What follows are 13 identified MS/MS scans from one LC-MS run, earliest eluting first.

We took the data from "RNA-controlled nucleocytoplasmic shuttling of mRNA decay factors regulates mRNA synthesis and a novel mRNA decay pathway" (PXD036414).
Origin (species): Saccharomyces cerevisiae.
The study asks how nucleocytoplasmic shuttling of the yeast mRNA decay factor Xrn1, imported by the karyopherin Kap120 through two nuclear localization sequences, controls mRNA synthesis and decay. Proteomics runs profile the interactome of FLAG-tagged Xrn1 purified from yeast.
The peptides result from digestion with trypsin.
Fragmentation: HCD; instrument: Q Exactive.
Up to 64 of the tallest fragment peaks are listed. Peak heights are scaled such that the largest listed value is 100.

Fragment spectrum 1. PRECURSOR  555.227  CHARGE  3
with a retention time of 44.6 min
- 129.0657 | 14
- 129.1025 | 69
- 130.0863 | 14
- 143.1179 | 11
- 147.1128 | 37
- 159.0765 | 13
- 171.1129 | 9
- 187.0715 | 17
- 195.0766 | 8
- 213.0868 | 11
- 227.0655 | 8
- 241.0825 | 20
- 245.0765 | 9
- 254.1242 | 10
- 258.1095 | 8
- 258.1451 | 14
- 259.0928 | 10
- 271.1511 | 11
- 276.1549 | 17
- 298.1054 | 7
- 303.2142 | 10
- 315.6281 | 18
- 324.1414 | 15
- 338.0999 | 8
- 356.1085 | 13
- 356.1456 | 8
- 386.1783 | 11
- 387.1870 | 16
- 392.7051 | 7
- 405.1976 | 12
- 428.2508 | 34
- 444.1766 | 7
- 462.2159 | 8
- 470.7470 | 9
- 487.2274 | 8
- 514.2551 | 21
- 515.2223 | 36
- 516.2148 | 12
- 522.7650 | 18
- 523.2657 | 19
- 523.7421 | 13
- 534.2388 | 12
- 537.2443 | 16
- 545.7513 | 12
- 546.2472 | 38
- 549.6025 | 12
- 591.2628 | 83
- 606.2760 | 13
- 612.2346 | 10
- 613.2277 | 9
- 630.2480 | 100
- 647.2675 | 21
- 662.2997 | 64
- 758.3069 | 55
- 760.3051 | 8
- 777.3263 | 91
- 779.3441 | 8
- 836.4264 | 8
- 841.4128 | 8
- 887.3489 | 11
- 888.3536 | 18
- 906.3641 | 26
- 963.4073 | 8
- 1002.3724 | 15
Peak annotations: [(147.11, "y1 +K"), (276.15, "y2 +E"), (405.20, "y3 +E"), (534.24, "y4 +E"), (591.26, "y5 +G"), (662.30, "y6 +A"), (777.33, "y7 +D"), (906.36, "y8 +E"), (271.15, "b2 +NR"), (386.18, "b3 +D"), (515.22, "b4 +E"), (630.25, "b5 +D"), (315.63, "b5²⁺"), (758.31, "b6 +Q"), (887.35, "b7 +E"), (444.18, "b7²⁺"), (1002.37, "b8 +D"), (129.10, "y1-H2O"), (130.09, "y1-NH3"), (258.15, "y2-H2O"), (387.19, "y3-H2O"), (760.31, "y7-NH3"), (888.35, "y8-H2O"), (254.12, "b2-NH3"), (612.23, "b5-H2O"), (613.23, "b5-NH3"), (487.23, "a4"), (129.07, "int. AG"), (159.08, "int. DA-CO"), (187.07, "int. DA"), (227.07, "int. DE-H2O"), (241.08, "int. EE-H2O"), (245.08, "int. DE"), (258.11, "int. QE"), (259.09, "int. EE")]
Peptide: NRDEDQEDAGEEEK
Reliability: high
Competing matches: none close
Residues whose order the peaks leave open: N1-R2

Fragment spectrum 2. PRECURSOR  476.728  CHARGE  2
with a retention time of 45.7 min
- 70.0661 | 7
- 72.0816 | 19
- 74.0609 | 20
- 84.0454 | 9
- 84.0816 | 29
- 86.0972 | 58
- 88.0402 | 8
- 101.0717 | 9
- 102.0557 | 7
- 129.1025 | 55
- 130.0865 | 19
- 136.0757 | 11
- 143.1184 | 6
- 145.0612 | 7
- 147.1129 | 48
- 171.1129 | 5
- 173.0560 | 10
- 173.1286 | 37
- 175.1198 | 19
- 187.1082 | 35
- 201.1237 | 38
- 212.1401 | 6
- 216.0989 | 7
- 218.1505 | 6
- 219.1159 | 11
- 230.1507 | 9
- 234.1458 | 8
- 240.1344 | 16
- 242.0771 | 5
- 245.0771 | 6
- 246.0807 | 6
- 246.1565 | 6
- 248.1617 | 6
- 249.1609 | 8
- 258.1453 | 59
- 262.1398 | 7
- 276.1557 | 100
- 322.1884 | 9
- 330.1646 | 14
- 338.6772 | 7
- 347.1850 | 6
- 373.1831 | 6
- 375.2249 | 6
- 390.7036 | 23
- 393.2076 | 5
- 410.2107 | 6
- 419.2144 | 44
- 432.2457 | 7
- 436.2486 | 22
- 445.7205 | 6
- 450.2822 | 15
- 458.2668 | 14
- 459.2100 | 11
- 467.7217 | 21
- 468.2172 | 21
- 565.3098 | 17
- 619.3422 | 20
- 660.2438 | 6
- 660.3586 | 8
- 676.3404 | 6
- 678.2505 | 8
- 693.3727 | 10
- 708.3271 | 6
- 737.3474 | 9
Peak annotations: [(175.12, "y1 +R"), (322.19, "y2 +F"), (450.28, "y3 +K"), (565.31, "y4 +D"), (693.37, "y5 +Q"), (347.19, "y5²⁺"), (390.70, "y6²⁺ +S"), (419.21, "y7²⁺ +G"), (173.06, "b2 +DG"), (676.34, "y5-NH3"), (338.68, "y5-NH3²⁺"), (410.21, "y7-H2O²⁺"), (242.08, "b3-H2O"), (88.04, "a1"), (145.06, "a2"), (467.72, "precursor-H2O²⁺"), (468.22, "precursor-NH3²⁺"), (84.05, "immonium Q-NH3"), (84.08, "immonium K-NH3"), (101.07, "immonium Q")]
Peptide: DGSQDKFR
Reliability: high
Competing matches: none close
Residues whose order the peaks leave open: none

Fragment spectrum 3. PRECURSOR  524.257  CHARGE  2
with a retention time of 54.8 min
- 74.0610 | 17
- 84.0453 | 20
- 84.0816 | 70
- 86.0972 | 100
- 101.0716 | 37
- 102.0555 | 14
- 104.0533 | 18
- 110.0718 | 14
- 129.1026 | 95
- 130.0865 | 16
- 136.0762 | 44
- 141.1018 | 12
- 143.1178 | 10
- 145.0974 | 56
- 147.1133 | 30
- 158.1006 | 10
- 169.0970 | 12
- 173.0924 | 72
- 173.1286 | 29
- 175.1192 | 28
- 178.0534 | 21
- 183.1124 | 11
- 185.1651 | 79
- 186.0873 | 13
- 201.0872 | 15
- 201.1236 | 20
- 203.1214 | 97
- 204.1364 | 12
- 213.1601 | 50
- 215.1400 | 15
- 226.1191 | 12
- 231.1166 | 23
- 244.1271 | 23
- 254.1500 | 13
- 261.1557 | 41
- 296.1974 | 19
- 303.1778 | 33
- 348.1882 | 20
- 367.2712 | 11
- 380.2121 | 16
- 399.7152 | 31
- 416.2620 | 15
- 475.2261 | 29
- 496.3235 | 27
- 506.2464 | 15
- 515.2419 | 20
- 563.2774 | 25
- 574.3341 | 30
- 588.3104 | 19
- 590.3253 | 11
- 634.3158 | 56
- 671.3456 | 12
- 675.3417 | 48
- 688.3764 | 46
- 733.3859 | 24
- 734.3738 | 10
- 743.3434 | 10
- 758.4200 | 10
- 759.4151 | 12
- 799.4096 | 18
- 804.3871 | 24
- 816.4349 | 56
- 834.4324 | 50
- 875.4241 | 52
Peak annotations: [(175.12, "y1 +R"), (475.23, "y4 +AND"), (588.31, "y5 +I"), (675.34, "y6 +S"), (804.39, "y7 +E"), (875.42, "y8 +A"), (173.09, "b2 +TA"), (244.13, "b3 +A"), (226.12, "b3-H2O"), (74.06, "a1"), (145.10, "a2"), (84.05, "immonium E-H2O"), (86.10, "immonium L/I"), (102.06, "immonium E")]
Peptide: TAAESIANDR
Reliability: high
Competing matches: none close
Residues whose order the peaks leave open: T1-A2, A7-D9

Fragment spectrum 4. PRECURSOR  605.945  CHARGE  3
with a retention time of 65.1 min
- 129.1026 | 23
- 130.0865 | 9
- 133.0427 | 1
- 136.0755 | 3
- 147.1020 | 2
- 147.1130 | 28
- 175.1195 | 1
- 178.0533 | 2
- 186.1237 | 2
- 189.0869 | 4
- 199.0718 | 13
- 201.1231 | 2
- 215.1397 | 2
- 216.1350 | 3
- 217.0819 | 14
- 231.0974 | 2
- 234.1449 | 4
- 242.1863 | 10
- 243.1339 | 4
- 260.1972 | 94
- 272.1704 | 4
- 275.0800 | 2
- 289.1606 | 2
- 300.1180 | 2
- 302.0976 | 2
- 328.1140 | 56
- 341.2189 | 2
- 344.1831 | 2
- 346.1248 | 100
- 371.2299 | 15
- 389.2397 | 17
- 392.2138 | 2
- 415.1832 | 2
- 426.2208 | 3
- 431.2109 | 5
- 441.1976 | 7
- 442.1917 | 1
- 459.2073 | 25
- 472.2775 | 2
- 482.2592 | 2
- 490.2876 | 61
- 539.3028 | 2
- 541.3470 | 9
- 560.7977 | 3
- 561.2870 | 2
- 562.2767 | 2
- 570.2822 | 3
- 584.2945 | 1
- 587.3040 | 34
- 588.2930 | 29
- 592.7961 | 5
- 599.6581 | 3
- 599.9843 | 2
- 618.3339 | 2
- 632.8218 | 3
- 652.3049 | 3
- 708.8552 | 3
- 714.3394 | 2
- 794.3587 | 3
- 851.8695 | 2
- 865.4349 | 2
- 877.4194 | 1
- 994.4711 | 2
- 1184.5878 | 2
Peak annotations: [(175.12, "y1 +R"), (289.16, "y2 +N"), (426.22, "y3 +H"), (539.30, "y4 +I"), (1184.59, "y10"), (592.80, "y10²⁺"), (714.34, "y12²⁺ +NE"), (794.36, "y13²⁺ +C[+57.0215]"), (851.87, "y14²⁺ +D"), (560.80, "y10-CH4SO²⁺"), (201.12, "a2"), (133.04, "immonium C(cam)")]
Peptide: IDC[+57.0215]NEPNSM[+15.9949]SLIHNR
Reliability: fairly high
Competing matches: none close
Residues whose order the peaks leave open: N4-E5, P6-L11

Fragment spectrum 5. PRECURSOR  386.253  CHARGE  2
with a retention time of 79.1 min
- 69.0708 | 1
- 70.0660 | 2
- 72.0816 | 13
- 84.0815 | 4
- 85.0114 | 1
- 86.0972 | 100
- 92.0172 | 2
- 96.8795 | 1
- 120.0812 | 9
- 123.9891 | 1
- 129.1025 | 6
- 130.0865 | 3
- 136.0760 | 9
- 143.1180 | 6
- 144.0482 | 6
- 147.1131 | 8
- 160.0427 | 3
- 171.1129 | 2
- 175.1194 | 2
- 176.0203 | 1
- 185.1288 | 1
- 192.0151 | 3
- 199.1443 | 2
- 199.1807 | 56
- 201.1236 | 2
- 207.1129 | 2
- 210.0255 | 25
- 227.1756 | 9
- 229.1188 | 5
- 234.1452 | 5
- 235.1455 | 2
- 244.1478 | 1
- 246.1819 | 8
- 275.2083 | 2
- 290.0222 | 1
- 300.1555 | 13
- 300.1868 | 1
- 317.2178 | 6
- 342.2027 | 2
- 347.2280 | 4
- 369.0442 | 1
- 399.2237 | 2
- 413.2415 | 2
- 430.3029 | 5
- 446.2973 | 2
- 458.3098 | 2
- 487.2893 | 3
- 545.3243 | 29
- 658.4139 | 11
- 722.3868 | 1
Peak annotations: [(147.11, "y1 +K"), (246.18, "y2 +V"), (317.22, "y3 +A"), (430.30, "y4 +L"), (545.32, "y5 +D"), (658.41, "y6 +I"), (227.18, "b2 +LI"), (342.20, "b3 +D"), (129.10, "y1-H2O"), (130.09, "y1-NH3"), (199.18, "a2"), (143.12, "int. AV-CO"), (171.11, "int. AV"), (185.13, "int. LA"), (201.12, "int. ID-CO"), (229.12, "int. ID"), (300.16, "int. DLA"), (399.22, "int. DLAV"), (413.24, "int. IDLA"), (72.08, "immonium V"), (84.08, "immonium K-NH3"), (86.10, "immonium L/I")]
Peptide: LIDLAVK
Reliability: high
Competing matches: none close
Residues whose order the peaks leave open: none

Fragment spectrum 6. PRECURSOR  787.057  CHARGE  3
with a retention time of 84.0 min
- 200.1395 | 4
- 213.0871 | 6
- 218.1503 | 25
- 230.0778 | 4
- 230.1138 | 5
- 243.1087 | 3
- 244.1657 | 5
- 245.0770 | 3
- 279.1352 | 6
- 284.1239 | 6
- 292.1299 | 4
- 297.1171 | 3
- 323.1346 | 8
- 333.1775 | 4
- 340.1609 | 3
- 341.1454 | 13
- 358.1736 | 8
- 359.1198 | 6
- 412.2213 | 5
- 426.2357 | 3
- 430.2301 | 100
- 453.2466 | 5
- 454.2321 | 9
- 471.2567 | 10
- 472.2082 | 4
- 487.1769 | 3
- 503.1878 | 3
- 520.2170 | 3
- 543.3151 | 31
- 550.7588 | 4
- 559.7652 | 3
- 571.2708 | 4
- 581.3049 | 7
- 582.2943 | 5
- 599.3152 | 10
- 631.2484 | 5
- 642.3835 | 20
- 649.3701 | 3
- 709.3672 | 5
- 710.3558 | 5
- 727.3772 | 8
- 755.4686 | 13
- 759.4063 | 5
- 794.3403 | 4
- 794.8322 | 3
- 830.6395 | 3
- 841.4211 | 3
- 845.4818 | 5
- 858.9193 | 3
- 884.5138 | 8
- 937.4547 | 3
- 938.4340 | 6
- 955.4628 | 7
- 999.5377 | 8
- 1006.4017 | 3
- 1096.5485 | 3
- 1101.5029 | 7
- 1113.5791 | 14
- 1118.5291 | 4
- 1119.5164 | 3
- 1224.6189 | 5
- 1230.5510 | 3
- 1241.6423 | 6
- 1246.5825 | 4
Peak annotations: [(218.15, "y2 +AK"), (333.18, "y3 +D"), (430.23, "y4 +P"), (543.32, "y5 +I"), (642.38, "y6 +V"), (755.47, "y7 +L"), (884.51, "y8 +E"), (999.54, "y9 +D"), (1113.58, "y10 +N"), (1241.64, "y11 +Q"), (230.11, "b2 +QT"), (358.17, "b3 +Q"), (471.26, "b4 +L"), (599.32, "b5 +Q"), (727.38, "b6 +Q"), (841.42, "b7 +N"), (955.46, "b8 +N"), (1118.53, "b9 +Y"), (1246.58, "b10 +Q"), (200.14, "y2-H2O"), (412.22, "y4-H2O"), (1096.55, "y10-NH3"), (1224.62, "y11-NH3"), (213.09, "b2-NH3"), (340.16, "b3-H2O"), (341.15, "b3-NH3"), (453.25, "b4-H2O"), (454.23, "b4-NH3"), (581.30, "b5-H2O"), (582.29, "b5-NH3"), (709.37, "b6-H2O"), (937.45, "b8-H2O"), (938.43, "b8-NH3"), (1101.50, "b9-NH3"), (230.08, "int. ND"), (243.11, "int. QN"), (245.08, "int. DE"), (284.12, "int. PDA"), (292.13, "int. YQ"), (359.12, "int. NDE"), (472.21, "int. NDEL"), (487.18, "int. QNDE"), (520.22, "int. QNNY")]
Peptide: QTQLQQNNYQNDELVIPDAK
Reliability: high
Competing matches: none close
Residues whose order the peaks leave open: Q1-T2, A19-K20

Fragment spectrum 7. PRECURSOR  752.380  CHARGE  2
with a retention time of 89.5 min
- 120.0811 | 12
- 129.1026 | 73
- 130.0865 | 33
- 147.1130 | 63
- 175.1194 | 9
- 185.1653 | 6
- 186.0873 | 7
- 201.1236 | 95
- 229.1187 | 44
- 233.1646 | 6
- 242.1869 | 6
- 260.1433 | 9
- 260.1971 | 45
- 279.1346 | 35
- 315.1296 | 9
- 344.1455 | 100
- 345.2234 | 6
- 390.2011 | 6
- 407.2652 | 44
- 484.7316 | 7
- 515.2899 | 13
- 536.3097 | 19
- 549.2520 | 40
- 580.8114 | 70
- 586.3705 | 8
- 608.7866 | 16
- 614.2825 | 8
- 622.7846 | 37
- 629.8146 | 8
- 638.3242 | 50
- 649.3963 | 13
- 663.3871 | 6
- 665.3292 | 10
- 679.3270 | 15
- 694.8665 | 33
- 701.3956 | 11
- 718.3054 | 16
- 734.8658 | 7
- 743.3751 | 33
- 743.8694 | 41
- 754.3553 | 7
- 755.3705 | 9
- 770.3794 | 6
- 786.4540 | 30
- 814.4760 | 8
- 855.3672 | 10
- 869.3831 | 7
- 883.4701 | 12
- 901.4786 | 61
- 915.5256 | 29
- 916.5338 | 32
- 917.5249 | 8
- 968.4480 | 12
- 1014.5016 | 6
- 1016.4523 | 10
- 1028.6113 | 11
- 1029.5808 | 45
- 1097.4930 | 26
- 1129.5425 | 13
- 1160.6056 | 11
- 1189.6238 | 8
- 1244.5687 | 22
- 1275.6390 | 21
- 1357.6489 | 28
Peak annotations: [(147.11, "y1 +K"), (260.20, "y2 +L"), (407.27, "y3 +F"), (536.31, "y4 +E"), (649.40, "y5 +L"), (786.45, "y6 +H"), (901.48, "y7 +D"), (1029.58, "y8 +K"), (515.29, "y8²⁺"), (1160.61, "y9 +M"), (580.81, "y9²⁺"), (1275.64, "y10 +D"), (638.32, "y10²⁺"), (694.87, "y11²⁺ +L"), (229.12, "b2 +DL"), (344.15, "b3 +D"), (718.31, "b6 +MKD"), (855.37, "b7 +H"), (968.45, "b8 +L"), (484.73, "b8²⁺"), (1097.49, "b9 +E"), (549.25, "b9²⁺"), (1244.57, "b10 +F"), (622.78, "b10²⁺"), (1357.65, "b11 +L"), (679.33, "b11²⁺"), (129.10, "y1-H2O"), (130.09, "y1-NH3"), (242.19, "y2-H2O"), (883.47, "y7-H2O"), (629.81, "y10-NH3²⁺"), (201.12, "a2"), (743.38, "precursor-H2O²⁺"), (743.87, "precursor-NH3²⁺"), (260.14, "int. MK"), (390.20, "int. LEF"), (120.08, "immonium F")]
Peptide: DLDMKDHLEFLK
Reliability: high
Competing matches: none close
Residues whose order the peaks leave open: none

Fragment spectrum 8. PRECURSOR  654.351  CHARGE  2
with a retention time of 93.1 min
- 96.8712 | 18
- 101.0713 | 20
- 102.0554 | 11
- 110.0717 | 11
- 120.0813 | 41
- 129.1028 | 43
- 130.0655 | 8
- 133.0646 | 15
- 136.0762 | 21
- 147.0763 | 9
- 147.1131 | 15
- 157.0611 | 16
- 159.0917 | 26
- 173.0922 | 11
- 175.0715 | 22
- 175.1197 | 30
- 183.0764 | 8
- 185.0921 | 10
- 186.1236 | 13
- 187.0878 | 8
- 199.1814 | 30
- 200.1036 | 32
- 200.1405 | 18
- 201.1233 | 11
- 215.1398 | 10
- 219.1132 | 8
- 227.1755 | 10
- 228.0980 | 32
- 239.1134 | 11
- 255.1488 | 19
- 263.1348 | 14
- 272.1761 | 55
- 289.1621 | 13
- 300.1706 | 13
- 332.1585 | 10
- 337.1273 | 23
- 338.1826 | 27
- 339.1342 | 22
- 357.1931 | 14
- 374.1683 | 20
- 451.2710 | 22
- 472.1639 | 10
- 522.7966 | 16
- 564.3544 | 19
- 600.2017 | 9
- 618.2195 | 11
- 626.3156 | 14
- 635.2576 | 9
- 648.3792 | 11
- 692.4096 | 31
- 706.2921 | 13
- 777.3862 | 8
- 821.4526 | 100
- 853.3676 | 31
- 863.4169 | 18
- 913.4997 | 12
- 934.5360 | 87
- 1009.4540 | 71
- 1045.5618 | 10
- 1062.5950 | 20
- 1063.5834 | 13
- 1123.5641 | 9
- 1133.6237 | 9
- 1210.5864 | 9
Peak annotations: [(175.12, "y1 +R"), (338.18, "y2 +Y"), (451.27, "y3 +L"), (564.35, "y4 +L"), (692.41, "y5 +Q"), (821.45, "y6 +E"), (934.54, "y7 +L"), (1062.60, "y8 +Q"), (1133.62, "y9 +A"), (175.07, "b2 +SS"), (374.17, "b4 +AQ"), (1045.56, "y8-NH3"), (522.80, "y8-H2O²⁺"), (157.06, "b2-H2O"), (228.10, "b3-H2O"), (147.08, "a2"), (101.07, "immonium Q"), (102.06, "immonium E"), (136.08, "immonium Y")]
Peptide: SSAQLEQLLYR
Reliability: high
Competing matches: none close
Residues whose order the peaks leave open: none

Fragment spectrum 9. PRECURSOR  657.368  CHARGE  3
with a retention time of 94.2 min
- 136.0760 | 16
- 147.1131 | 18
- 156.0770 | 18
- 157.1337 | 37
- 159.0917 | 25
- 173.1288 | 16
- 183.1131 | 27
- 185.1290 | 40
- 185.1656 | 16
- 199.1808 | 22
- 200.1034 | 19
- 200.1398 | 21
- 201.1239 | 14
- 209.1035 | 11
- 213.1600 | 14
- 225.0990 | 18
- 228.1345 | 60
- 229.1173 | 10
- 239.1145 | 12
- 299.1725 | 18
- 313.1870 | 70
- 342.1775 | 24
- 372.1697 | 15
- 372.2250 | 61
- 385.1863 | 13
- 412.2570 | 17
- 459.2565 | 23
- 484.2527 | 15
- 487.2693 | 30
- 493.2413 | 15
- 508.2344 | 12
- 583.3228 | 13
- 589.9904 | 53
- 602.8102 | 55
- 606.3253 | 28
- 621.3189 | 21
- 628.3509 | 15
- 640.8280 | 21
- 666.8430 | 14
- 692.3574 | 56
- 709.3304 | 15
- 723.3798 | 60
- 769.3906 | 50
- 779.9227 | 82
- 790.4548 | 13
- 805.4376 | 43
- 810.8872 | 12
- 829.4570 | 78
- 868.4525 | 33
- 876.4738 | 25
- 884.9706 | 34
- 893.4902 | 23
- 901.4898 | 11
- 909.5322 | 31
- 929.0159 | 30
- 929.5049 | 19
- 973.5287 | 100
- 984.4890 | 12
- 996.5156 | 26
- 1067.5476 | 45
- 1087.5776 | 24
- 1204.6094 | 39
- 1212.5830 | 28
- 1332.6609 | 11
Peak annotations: [(147.11, "y1 +K"), (372.23, "y4 +PGA"), (459.26, "y5 +S"), (606.33, "y6 +F"), (769.39, "y7 +Y"), (868.45, "y8 +V"), (996.52, "y9 +Q"), (1067.55, "y10 +A"), (1204.61, "y11 +H"), (602.81, "y11²⁺"), (1332.66, "y12 +Q"), (666.84, "y12²⁺"), (723.38, "y13²⁺ +L"), (779.92, "y14²⁺ +I"), (829.46, "y15²⁺ +V"), (893.49, "y16²⁺ +Q"), (929.02, "y17²⁺ +A"), (185.13, "b2 +LA"), (313.19, "b3 +Q"), (412.26, "b4 +V"), (200.14, "y2-H2O"), (201.12, "y2-NH3"), (884.97, "y16-NH3²⁺"), (157.13, "a2"), (185.17, "int. VI-CO"), (200.10, "int. AQ"), (209.10, "int. HA"), (213.16, "int. VI"), (228.13, "int. QV"), (299.17, "int. AQV"), (136.08, "immonium Y")]
Peptide: LAQVILQHAQVYFSPGAK
Reliability: high
Competing matches: none close
Residues whose order the peaks leave open: P15-A17

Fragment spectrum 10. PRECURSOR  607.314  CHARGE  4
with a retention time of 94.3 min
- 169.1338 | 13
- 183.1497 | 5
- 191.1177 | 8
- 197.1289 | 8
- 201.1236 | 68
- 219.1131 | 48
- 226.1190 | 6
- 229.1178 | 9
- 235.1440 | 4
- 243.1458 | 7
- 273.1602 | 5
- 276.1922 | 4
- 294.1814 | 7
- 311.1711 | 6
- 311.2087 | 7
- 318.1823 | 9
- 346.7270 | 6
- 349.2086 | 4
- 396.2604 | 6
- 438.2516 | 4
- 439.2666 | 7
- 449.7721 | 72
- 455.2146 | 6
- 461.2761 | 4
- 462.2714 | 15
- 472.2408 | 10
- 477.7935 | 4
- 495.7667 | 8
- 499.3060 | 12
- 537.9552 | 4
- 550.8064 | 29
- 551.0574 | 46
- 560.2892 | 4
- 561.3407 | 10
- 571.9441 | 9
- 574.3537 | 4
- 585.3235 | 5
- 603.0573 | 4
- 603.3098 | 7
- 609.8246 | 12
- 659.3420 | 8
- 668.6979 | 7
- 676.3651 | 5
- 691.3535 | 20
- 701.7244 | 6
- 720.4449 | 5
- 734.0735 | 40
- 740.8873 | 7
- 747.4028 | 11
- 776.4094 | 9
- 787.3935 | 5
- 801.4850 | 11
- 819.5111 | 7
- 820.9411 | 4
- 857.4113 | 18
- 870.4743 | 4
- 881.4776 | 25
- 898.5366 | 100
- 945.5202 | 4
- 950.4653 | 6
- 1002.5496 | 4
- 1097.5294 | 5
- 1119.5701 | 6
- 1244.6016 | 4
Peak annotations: [(349.21, "y3 +TTK"), (659.34, "y5 +YF"), (787.39, "y6 +Q"), (950.47, "y7 +Y"), (1097.53, "y8 +F"), (1244.60, "y9 +F"), (857.41, "y13²⁺"), (571.94, "y13³⁺"), (472.24, "b4"), (585.32, "b5 +I"), (455.21, "b4-NH3"), (603.06, "precursor-NH3⁴⁺"), (603.31, "precursor-NH3⁴⁺ M+1")]
Peptide: KVEDIKPEDKFFYQYFTTK
Reliability: fairly high
Competing matches: none close
Residues whose order the peaks leave open: K1-D4, P7-K10, Y15-F16, T17-K19

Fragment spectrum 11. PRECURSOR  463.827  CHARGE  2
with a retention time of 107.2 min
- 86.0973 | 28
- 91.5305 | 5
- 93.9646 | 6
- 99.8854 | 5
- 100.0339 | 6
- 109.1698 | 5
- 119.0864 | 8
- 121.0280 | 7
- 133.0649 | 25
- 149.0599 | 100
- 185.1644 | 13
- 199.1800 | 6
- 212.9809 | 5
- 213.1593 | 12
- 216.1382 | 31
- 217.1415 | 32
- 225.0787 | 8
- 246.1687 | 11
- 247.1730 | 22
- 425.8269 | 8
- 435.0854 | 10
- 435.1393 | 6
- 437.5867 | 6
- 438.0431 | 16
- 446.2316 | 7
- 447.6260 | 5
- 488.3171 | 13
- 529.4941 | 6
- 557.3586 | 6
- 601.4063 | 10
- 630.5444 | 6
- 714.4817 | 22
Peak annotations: [(488.32, "y4"), (601.41, "y5 +L"), (714.48, "y6 +L"), (213.16, "b2 +VL"), (185.16, "a2"), (86.10, "immonium L/I")]
Peptide: VLLLSLLR
Reliability: fairly high
Competing matches: none close
Residues whose order the peaks leave open: V1-L2, S5-R8

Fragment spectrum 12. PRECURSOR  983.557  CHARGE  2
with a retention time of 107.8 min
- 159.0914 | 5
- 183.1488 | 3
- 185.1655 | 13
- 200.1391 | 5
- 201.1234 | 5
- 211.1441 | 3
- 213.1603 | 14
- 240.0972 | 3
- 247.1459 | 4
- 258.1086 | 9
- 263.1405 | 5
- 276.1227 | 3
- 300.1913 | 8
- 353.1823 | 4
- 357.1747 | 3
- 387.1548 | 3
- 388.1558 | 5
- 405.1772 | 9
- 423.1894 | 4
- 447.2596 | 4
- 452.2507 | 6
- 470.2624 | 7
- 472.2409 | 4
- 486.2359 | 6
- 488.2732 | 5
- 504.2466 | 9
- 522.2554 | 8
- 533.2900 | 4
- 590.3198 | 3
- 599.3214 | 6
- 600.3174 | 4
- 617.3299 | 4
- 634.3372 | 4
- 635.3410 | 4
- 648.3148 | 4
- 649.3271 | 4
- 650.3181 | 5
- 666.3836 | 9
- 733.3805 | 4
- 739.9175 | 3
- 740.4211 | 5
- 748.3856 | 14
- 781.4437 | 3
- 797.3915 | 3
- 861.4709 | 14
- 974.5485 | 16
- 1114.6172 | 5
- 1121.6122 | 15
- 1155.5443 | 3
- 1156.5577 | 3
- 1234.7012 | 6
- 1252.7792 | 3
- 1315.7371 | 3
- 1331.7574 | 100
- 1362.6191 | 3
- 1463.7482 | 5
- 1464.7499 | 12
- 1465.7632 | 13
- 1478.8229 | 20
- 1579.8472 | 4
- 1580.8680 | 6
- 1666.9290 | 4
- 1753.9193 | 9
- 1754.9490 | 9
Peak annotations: [(533.29, "y5"), (634.34, "y6 +T"), (748.39, "y7 +N"), (861.47, "y8 +I"), (974.55, "y9 +L"), (1121.61, "y10 +F"), (1234.70, "y11 +L"), (1331.76, "y12 +P"), (666.38, "y12²⁺"), (1478.82, "y13 +F"), (739.92, "y13²⁺"), (1579.85, "y14 +T"), (1666.93, "y15 +S"), (1753.92, "y16 +S"), (213.16, "b2 +VI"), (300.19, "b3 +S"), (488.27, "b5 +ST"), (635.34, "b6 +F"), (200.14, "y2-H2O"), (201.12, "y2-NH3"), (781.44, "y14-H2O²⁺"), (470.26, "b5-H2O"), (617.33, "b6-H2O"), (1315.74, "b12-NH3"), (185.17, "a2"), (183.15, "int. PL-CO"), (211.14, "int. PL"), (423.19, "int. SSTF"), (740.42, "y13²⁺ M+1")]
Peptide: VISSTFPLFLINTSEVAK
Reliability: fairly high
Competing matches: none close
Residues whose order the peaks leave open: V1-I2, S14-K18

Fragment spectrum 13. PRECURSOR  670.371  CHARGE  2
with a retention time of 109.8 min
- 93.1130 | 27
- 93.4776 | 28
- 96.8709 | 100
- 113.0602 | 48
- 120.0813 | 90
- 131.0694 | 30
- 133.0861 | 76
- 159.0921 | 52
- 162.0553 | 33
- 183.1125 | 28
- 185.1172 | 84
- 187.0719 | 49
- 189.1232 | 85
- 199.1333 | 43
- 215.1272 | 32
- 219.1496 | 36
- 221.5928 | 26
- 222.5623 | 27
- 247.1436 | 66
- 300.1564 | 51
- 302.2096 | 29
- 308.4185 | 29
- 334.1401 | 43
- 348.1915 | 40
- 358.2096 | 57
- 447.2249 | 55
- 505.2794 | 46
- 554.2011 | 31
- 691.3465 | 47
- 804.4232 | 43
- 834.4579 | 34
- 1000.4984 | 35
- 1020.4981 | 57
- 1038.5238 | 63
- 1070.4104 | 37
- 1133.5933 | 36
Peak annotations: [(189.12, "y2 +IG"), (302.21, "y3 +L"), (247.14, "b2 +VF"), (348.19, "b3 +T"), (1038.52, "b9"), (834.46, "b7-H2O"), (1133.59, "b10-H2O"), (219.15, "a2"), (300.16, "int. GEL"), (334.14, "int. FGE"), (358.21, "int. PFL"), (447.22, "int. LFGE"), (505.28, "int. PFLF"), (691.35, "int. PFLFGE"), (120.08, "immonium F")]
Peptide: VFTPFLFGELIG
Reliability: fairly high
Competing matches: none close
Residues whose order the peaks leave open: V1-F2, P4-E9, I11-G12